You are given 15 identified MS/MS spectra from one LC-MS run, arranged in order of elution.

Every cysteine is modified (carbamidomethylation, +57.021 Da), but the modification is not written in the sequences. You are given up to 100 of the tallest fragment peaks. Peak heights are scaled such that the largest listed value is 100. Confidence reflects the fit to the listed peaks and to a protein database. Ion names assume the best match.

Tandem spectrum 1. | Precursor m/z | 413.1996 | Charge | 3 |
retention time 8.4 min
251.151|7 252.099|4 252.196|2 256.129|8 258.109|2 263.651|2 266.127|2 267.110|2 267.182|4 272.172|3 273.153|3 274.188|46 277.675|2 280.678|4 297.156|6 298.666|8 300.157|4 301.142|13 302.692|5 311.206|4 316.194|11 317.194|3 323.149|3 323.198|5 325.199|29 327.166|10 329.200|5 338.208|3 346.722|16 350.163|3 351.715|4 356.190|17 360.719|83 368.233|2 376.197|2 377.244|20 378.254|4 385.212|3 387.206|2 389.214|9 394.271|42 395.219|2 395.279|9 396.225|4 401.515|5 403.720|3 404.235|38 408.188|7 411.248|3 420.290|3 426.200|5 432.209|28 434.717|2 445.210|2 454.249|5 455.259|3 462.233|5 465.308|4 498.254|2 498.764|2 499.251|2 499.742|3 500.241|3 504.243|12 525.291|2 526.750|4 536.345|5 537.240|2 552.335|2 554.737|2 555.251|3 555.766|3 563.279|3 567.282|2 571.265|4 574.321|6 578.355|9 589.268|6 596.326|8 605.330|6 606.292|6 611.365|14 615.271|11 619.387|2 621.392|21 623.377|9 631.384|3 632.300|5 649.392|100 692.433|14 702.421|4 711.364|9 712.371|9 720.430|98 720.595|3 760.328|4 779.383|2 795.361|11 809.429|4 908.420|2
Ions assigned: y2 = 274.188 | y4 = 504.243 | y5-NH3 = 615.271 | y6 = 795.361 | y3 = 389.214 | b5 = 606.292 | b4-NH3 = 426.200 | y5 = 632.300 | y7++ = 462.233
Peptide: ENAKYQDDVR, 90%

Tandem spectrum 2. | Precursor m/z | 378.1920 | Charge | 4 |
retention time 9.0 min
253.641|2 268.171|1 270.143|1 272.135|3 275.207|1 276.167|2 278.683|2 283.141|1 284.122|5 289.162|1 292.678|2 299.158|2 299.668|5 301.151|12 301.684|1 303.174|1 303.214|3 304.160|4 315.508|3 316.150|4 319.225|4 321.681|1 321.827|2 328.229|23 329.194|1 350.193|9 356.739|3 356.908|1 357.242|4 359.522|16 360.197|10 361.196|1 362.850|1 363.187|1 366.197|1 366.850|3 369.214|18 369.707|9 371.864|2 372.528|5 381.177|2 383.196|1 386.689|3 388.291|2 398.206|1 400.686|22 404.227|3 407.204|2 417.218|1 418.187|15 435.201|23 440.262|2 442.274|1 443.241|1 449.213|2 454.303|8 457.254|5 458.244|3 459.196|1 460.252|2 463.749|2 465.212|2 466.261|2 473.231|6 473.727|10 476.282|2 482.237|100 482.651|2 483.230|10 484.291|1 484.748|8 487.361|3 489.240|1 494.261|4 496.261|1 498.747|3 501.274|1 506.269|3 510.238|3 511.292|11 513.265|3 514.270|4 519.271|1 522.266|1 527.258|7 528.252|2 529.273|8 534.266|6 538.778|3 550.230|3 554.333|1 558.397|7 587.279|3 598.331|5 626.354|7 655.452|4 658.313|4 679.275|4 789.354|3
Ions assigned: b7++ = 400.686 | y3 = 360.197 | b10++ = 527.258 | y4 = 457.254 | y5 = 514.270 | b9++ = 498.747 | b8++ = 449.213 | y2 = 303.174
Peptide: GRDREEGPVGPGQR, 90%
Probably co-isolated: TPAVIKK/2 at m/z 378.75, with b3 = 270.143 | y2 = 275.207 | b4 = 369.214 | y3 = 388.291 | y4 = 487.361 | y5 = 558.397 | y6 = 655.452

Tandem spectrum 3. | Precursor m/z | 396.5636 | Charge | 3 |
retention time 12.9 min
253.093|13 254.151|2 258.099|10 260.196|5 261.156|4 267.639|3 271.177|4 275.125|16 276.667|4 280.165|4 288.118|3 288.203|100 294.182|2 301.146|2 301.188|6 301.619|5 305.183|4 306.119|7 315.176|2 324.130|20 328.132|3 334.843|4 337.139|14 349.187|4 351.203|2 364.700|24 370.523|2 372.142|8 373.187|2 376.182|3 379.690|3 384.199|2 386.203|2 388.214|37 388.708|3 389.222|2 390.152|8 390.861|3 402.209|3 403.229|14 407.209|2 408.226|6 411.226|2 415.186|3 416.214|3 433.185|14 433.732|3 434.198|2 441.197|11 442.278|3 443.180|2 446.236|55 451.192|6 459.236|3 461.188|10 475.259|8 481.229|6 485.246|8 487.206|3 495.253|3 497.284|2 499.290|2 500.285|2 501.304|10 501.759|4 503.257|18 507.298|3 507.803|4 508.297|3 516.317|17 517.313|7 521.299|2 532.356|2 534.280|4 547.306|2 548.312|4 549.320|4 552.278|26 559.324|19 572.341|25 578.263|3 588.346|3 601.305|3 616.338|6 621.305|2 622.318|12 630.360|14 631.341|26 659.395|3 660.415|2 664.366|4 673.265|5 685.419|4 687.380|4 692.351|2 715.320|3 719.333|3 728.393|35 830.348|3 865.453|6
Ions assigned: y4 = 388.214 | y6 = 572.341 | b5 = 503.257 | y5 = 501.304 | a5 = 475.259 | b5-H2O = 485.246 | y3 = 301.188 | b6 = 616.338 | y7 = 685.419 | b7 = 687.380 | b4 = 402.209 | a6 = 588.346 | b4-H2O = 384.199 | b3 = 315.176
Peptide: RTGSTLALSGPK, 99%
Probably co-isolated: ADHHPDIDIR/3 at m/z 396.86, with y2 = 288.203 | b3 = 324.130 | y3 = 403.229 | b4 = 461.188 | y4 = 516.317 | y5 = 631.341 | b6 = 673.265 | y6 = 728.393 | y7 = 865.453

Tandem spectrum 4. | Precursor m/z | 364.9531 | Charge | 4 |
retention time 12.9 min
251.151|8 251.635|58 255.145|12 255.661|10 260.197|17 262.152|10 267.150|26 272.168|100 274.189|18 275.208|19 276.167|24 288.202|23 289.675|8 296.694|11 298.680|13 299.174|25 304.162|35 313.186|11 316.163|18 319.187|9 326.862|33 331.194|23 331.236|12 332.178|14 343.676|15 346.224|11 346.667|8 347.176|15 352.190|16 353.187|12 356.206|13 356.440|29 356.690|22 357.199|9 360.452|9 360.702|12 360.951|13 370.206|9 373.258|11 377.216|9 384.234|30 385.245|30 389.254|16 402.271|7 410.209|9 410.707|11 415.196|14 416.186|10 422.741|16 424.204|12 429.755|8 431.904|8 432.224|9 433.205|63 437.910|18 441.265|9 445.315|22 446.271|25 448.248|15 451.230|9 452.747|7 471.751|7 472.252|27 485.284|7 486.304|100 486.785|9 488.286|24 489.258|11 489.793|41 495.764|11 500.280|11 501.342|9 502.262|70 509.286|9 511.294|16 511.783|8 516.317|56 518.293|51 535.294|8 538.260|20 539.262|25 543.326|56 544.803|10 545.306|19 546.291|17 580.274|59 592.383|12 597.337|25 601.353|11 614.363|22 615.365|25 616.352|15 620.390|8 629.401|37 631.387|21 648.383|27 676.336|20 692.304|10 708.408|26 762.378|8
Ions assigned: b7++ = 433.205 | y4 = 445.315 | y2 = 275.208 | y7++ = 422.741 | p-NH3++++ M+1 = 360.951 | p-NH3++++ = 360.702 | y5 = 592.383 | b3-NH3 = 353.187 | b7-H2O++ = 424.204 | y5++ = 296.694 | y8++ = 486.785 | b3 = 370.206 | p-H2O++++ = 360.452 | y9-H2O++ = 535.294
Peptide: QQLDKDHFGIKK, 90%

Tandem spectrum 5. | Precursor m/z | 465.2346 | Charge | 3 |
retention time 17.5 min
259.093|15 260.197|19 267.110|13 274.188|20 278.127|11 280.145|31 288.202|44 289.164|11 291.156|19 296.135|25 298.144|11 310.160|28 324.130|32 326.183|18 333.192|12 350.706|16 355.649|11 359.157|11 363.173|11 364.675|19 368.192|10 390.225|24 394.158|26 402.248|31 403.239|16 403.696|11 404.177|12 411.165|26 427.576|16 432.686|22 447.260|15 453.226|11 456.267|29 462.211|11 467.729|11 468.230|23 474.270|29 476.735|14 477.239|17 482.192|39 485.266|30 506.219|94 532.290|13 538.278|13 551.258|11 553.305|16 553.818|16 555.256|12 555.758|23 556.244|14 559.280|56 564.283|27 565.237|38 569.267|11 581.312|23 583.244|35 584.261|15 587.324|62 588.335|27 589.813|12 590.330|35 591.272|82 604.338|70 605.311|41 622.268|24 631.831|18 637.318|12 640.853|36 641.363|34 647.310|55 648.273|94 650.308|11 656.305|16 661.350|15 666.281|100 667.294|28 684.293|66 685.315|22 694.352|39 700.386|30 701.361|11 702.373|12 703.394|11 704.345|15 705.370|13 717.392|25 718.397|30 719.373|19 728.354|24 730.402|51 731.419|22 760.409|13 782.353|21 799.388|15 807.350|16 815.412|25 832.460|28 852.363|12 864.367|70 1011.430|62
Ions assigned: y9++ = 506.219 | y11++ = 591.272 | y8 = 864.367 | y9 = 1011.430 | y6 = 647.310 | y10++ = 555.758 | y8++ = 432.686 | y7 = 807.350 | y7++ = 404.177
Peptide: VIAVFGCGGDRDK, 99%

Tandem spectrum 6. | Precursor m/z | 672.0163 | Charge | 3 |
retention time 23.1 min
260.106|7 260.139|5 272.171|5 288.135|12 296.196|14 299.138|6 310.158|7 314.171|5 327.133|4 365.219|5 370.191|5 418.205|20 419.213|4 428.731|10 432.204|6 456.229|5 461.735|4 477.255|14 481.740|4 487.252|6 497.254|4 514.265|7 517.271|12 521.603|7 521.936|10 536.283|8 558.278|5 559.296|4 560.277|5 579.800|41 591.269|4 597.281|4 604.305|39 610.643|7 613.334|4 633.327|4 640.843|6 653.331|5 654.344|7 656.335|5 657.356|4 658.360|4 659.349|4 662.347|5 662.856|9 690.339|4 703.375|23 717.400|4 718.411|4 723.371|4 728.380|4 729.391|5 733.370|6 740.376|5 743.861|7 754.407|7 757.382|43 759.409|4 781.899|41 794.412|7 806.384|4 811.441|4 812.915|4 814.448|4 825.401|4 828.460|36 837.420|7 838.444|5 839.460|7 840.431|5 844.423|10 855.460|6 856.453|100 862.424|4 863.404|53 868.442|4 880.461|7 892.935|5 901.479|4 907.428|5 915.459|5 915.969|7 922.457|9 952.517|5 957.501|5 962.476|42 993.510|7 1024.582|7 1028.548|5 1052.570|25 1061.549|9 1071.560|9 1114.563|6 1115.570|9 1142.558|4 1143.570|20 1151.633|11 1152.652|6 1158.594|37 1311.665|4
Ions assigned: b8 = 856.453 | y8 = 863.404 | b7 = 757.382 | y9 = 962.476 | y11++ = 579.800 | y6 = 604.305 | y11 = 1158.594 | a8 = 828.460 | b10 = 1052.570 | y7 = 703.375 | y4 = 418.205 | b9++ = 477.255 | internal VPV = 296.196 | y5 = 517.271 | b11 = 1151.633 | b8++ = 428.731 | y10 = 1061.549 | internal VC = 260.106 | a10 = 1024.582 | b4 = 514.265 | y8++ = 432.204 | b7-H2O++ = 370.191 | internal PVVC = 456.229 | b12++ = 656.335 | a7 = 729.391 | b8-H2O = 838.444 | b14-H2O++ = 740.376 | b12 = 1311.665 | y9++ = 481.740 | b5 = 613.334
Peptide: RVEEVSGVPVVCVSVGADR, 99%

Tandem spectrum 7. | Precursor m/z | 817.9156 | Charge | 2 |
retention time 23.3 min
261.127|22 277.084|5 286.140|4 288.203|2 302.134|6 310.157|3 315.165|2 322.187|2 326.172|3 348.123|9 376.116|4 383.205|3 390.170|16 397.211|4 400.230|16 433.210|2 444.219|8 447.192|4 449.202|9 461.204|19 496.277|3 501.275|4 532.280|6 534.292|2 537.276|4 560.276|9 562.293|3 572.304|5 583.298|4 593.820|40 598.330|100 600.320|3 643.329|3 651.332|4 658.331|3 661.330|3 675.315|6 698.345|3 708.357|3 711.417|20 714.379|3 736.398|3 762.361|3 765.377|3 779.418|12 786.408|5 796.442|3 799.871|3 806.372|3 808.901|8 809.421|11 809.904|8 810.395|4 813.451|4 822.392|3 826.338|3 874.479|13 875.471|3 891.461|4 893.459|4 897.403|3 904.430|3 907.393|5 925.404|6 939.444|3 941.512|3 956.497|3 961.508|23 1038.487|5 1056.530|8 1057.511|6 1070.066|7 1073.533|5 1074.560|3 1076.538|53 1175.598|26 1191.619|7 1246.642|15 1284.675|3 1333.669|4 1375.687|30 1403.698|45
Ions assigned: b12 = 1403.698 | y10++ = 593.820 | y7-NH3 = 779.418 | b4 = 449.202 | y4 = 444.219 | y9-NH3 = 1056.530 | b10 = 1191.619 | y9++ = 537.276 | y5-NH3 = 583.298 | y8-NH3 = 893.459 | internal GLD = 286.140 | y11++ = 651.332 | y7 = 796.442 | y5 = 600.320
Peptide: YGLDIYNPVRPDGR, 99%
Probably co-isolated: LM[Oxidation]EAVDSYIPTPQR/2 at m/z 818.40, with b2 = 261.127 | b3 = 390.170 | y3 = 400.230 | b4 = 461.204 | y4 = 501.275 | b5 = 560.276 | y5 = 598.330 | y6 = 711.417 | y7 = 874.479 | y8 = 961.508 | b9 = 1038.487 | y9 = 1076.538 | y10 = 1175.598 | y11 = 1246.642 | y12 = 1375.687

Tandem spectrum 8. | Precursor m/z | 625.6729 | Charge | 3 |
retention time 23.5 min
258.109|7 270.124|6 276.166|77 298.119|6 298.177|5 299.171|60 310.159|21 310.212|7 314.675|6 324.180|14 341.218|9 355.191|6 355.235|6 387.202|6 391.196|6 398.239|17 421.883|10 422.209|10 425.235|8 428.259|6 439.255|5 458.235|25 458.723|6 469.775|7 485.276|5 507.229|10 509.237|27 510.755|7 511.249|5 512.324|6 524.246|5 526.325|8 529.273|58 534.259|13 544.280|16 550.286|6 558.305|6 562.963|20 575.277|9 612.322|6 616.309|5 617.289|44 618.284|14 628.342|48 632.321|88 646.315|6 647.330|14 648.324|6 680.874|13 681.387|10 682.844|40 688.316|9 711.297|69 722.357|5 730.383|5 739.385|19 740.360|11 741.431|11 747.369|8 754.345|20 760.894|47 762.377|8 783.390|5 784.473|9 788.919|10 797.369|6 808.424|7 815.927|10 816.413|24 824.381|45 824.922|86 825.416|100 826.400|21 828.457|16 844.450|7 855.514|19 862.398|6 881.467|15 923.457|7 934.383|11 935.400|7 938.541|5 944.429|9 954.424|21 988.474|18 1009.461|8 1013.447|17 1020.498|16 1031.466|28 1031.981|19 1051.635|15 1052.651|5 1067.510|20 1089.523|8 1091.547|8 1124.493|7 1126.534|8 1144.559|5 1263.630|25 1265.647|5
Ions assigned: y11++ = 632.321 | y2 = 276.166 | b3 = 299.171 | y5 = 617.289 | y12++ = 682.844 | y11 = 1263.630 | y8 = 954.424 | y6 = 754.345 | y9 = 1067.510 | y13++ = 739.385 | b4 = 398.239 | y9++ = 534.259 | y14++ = 788.919 | internal QVL = 341.218 | y10-NH3++ = 575.277 | internal PVL = 310.212 | y3 = 391.196 | internal PVLE = 439.255 | y13-H2O++ = 730.383 | internal TPV = 298.177
Peptide: AVQVLTPVLEAHPEDTR, 99%

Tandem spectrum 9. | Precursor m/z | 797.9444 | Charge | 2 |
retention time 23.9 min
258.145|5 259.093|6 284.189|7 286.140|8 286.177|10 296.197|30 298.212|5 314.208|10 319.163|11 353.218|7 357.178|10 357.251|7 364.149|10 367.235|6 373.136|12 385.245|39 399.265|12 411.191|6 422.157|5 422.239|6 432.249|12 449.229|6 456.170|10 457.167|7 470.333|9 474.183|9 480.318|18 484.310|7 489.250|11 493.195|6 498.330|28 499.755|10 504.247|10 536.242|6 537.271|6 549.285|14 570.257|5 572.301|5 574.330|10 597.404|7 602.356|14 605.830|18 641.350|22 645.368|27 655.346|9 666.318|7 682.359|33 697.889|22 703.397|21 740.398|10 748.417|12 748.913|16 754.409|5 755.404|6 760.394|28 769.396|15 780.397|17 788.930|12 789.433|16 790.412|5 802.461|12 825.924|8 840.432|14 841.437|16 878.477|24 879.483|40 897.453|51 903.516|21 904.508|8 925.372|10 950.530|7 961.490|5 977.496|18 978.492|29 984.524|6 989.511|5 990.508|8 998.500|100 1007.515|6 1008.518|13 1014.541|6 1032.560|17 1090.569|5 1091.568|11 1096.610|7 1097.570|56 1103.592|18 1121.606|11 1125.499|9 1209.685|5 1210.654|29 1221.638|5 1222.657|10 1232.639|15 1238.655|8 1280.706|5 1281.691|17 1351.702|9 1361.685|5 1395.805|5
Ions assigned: y10 = 998.500 | y11 = 1097.570 | y9 = 897.453 | b4 = 385.245 | b3-H2O = 296.197 | y12 = 1210.654 | y8 = 760.394 | b5 = 498.330 | y7 = 645.368 | y14++ = 697.889 | y13++ = 641.350 | b5-H2O = 480.318 | y12++ = 605.830 | y13 = 1281.691 | y15++ M+1 = 748.913 | p-NH3++ = 789.433 | y11++ = 549.285 | y15++ = 748.417 | internal TLA = 286.177 | b3 = 314.208 | y10++ = 499.755 | y6 = 574.330 | a5 = 470.333 | b9 = 950.530 | a4 = 357.251 | b4-H2O = 367.235 | y9++ = 449.229 | internal LAL = 298.212
Peptide: VTLALVTHDAGGLTAR, 90%
Probably co-isolated: NEETLEPVPYFQK/2 at m/z 797.39, with b3 = 373.136 | y3 = 422.239 | b4 = 474.183 | y5 = 682.359 | y7 = 878.477 | y8 = 1007.515

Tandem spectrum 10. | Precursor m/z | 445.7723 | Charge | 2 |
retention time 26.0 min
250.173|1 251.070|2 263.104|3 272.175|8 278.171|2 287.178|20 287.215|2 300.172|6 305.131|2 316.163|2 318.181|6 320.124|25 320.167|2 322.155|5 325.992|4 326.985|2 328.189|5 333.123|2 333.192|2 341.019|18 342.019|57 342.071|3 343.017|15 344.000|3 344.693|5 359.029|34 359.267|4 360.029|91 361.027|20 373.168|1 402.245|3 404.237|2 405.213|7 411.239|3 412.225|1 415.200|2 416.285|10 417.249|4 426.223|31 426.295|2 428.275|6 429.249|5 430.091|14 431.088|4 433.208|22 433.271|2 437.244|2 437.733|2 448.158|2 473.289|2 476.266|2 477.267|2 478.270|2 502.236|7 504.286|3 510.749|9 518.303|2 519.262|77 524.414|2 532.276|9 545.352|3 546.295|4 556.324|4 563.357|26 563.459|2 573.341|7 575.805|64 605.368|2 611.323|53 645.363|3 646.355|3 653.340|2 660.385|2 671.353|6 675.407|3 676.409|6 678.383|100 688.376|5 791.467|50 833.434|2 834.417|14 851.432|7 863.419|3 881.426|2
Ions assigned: y6 = 678.383 | y7 = 791.467 | y5 = 563.357 | internal DFG = 320.124 | internal LDFG = 433.208 | y4 = 416.285 | b5 = 532.276 | internal FGL = 318.181 | b3 = 328.189 | y3 = 359.267 | internal FGLV = 417.249 | b6 = 645.363 | a5 = 504.286
Peptide: VLDFGLVK, 99%

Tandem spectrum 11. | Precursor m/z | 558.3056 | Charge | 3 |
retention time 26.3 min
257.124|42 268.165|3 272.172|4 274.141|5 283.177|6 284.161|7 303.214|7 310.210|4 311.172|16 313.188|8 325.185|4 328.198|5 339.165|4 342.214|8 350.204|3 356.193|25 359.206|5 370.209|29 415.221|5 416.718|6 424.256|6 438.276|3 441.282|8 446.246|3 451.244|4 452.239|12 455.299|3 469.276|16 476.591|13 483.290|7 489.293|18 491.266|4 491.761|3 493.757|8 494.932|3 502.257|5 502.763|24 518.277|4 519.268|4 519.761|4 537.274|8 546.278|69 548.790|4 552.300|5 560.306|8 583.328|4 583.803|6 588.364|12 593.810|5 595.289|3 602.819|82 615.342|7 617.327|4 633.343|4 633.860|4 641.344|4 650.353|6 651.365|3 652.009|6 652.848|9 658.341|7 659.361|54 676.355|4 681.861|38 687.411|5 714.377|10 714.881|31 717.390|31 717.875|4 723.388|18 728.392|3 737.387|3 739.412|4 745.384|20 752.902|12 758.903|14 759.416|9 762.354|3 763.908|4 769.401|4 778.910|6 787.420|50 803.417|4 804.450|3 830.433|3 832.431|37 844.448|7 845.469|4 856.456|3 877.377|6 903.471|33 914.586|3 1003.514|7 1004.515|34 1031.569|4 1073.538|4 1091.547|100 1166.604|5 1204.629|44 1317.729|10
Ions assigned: y9 = 1091.547 | y10++ = 602.819 | y9++ = 546.278 | y11++ = 659.361 | y14++ = 787.420 | y10 = 1204.629 | internal GAQ = 257.124 | y6 = 832.431 | y8 = 1004.515 | y7 = 903.471 | y12-NH3++ = 714.881 | internal GAQI = 370.209 | b4 = 356.193 | y8++ = 502.763 | y3 = 489.293 | y12++ = 723.388 | b5 = 469.276 | y13++ = 758.903 | y4 = 588.364 | y7++ = 452.239 | y11 = 1317.729 | y12-H2O++ = 714.377 | a5 = 441.282 | y8-H2O++ = 493.757 | internal AQI = 313.188 | y9-H2O++ = 537.274 | y2 = 303.214 | y6++ = 416.718 | y14-NH3++ = 778.910 | y11-H2O++ = 650.353 | y10-H2O++ = 593.810 | y5++ = 359.206 | p-H2O+++ = 552.300 | b12-H2O = 1166.604 | a4 = 328.198 | y9-H2O = 1073.538 | b4-NH3 = 339.165 | y5-H2O++ = 350.204
Peptide: VGAQIISTADEVWKR, 99%

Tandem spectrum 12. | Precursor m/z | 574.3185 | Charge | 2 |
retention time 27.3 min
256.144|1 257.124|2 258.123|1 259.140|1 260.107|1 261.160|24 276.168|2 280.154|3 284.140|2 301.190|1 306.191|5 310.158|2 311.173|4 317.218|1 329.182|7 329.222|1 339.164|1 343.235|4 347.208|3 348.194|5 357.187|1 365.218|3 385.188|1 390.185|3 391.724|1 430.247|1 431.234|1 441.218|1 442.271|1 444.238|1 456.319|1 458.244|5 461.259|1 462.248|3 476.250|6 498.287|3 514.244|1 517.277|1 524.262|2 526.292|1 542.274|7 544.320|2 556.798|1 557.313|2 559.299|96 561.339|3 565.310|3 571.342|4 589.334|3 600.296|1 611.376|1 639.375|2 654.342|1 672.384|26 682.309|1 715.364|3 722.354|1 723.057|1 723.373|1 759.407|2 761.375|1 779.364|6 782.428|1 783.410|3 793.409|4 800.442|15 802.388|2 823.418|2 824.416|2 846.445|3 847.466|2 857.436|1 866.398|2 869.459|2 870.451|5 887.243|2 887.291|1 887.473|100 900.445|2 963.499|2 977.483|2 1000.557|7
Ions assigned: y7 = 887.473 | y4 = 559.299 | y5 = 672.384 | b2 = 261.160 | y6 = 800.442 | y4-NH3 = 542.274 | internal LSQ = 329.182 | y8 = 1000.557 | b4 = 476.250 | b3 = 348.194 | b4-H2O = 458.244 | y7-NH3 = 870.451 | internal LSQ-H2O = 311.173 | y4++ = 280.154 | y6-NH3 = 783.410 | y3 = 462.248 | p-H2O++ = 565.310 | a5 = 561.339 | b5 = 589.334 | y7-H2O = 869.459 | y2 = 276.168 | internal PW = 284.140 | y2-NH3 = 259.140 | y7++ = 444.238 | y6-H2O = 782.428 | internal PW-CO = 256.144 | y6-H2O++ = 391.724 | internal PWT = 385.188
Peptide: FLSQIPWTR, 99%

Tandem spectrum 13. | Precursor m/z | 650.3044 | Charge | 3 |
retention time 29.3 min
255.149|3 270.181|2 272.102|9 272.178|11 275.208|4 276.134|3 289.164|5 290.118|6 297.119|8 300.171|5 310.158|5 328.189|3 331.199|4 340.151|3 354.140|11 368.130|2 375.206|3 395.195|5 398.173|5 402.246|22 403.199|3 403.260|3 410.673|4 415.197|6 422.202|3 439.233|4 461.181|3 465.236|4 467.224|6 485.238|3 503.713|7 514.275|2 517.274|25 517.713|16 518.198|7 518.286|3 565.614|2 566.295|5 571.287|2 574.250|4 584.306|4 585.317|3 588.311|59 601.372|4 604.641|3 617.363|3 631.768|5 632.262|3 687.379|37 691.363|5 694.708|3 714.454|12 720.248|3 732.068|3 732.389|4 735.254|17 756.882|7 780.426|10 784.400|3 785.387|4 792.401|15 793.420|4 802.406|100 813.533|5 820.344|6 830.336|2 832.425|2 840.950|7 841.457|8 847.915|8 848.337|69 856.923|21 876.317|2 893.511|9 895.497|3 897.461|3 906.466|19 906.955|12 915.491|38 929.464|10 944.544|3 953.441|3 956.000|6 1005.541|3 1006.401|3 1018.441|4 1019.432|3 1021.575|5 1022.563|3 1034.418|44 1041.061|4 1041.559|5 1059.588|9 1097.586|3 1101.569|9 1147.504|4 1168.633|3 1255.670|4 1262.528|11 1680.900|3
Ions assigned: y7 = 802.406 | b8 = 848.337 | y5 = 588.311 | b9 = 1034.418 | y8 = 915.491 | y6 = 687.379 | y4 = 517.274 | y3 = 402.246 | b7 = 735.254 | b9++ = 517.713 | b11 = 1262.528 | internal LW-CO = 272.178 | y9 = 1101.569 | a8 = 820.344 | internal WID = 415.197 | internal LW = 300.171 | b11++ = 631.768 | y2 = 289.164 | b10 = 1147.504 | b10++ = 574.250 | y7-H2O = 784.400 | b4 = 461.181 | internal IDV = 328.189 | b7++ = 368.130 | y5-NH3 = 571.287 | b8-H2O = 830.336
Peptide: KCGDCGGLWIDVADLNR, 99%

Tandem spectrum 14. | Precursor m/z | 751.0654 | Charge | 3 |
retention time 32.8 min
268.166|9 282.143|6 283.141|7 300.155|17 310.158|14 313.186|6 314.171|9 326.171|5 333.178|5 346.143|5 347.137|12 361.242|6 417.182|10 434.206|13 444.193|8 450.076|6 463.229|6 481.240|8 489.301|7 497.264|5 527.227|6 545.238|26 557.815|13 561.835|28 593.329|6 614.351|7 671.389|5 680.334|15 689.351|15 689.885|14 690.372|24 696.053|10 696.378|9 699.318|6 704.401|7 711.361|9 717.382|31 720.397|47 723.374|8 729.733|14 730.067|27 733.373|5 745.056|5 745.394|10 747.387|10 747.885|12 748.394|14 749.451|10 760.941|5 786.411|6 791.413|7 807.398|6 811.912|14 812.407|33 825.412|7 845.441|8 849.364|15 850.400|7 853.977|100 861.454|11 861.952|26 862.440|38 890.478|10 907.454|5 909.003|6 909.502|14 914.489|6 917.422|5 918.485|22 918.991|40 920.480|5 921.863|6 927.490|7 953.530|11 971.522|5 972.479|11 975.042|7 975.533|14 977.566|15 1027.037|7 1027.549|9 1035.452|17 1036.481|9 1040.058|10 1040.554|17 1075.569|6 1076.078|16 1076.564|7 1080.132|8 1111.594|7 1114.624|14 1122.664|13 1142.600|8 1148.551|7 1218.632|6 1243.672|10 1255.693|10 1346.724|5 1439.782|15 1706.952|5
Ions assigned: y15++ = 853.977 | y12++ = 720.397 | b8 = 812.407 | y19+++ = 717.382 | p-CH4SO+++ M+1 = 730.067 | b5 = 545.238 | y8 = 977.566 | y12 = 1439.782 | y9 = 1114.624 | y16-NH3++ = 909.502 | b8-CH4SO = 748.394 | p-CH4SO+++ = 729.733 | y9++ = 557.815 | internal M[Oxidation]AQ = 347.137 | y17++ = 953.530 | b4 = 417.182 | p-NH3+++ = 745.394 | y6 = 749.451 | y10 = 1243.672 | internal PGL = 268.166 | b5-CH4SO = 481.240 | internal PM[Oxidation]AQ = 444.193 | b15++ = 825.412 | y4 = 489.301 | internal QPG = 283.141 | y18++ = 1027.037 | internal PGLPVE = 593.329 | y19++ = 1075.569 | y3 = 361.242 | b3-CH4SO = 282.143 | internal PVEH = 463.229 | b5-H2O = 527.227 | y16-H2O++ = 909.003 | b7 = 699.318 | b3 = 346.143 | internal PVE = 326.171 | y15 = 1706.952 | p-H2O+++ = 745.056
Peptide: TPM[Oxidation]AQPGLPVEHDLFIQLTK, 99%

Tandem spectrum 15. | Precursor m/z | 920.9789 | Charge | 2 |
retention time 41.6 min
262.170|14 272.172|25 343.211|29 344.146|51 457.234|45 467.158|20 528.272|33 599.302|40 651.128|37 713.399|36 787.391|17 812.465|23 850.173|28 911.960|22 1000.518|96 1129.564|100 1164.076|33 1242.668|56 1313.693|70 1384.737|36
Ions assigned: y11 = 1129.564 | y10 = 1000.518 | y13 = 1313.693 | y12 = 1242.668 | b3 = 344.146 | b4 = 457.234 | b6 = 599.302 | y7 = 713.399 | y14 = 1384.737 | b5 = 528.272 | y3 = 343.211 | y2 = 272.172 | y8 = 812.465 | p-H2O++ = 911.960
Peptide: DVELAALEGMVEAGLAPR, 99%

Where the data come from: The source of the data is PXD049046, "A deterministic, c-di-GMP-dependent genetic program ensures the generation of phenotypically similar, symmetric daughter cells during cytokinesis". Species: Myxococcus xanthus. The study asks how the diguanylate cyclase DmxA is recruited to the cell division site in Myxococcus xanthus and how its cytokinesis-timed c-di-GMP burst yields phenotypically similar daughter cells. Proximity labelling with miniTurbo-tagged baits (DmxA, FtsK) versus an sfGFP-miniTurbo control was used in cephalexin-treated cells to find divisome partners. Digestion enzyme: trypsin. MS2 spectra: HCD, acquired on Orbitrap Exploris 480.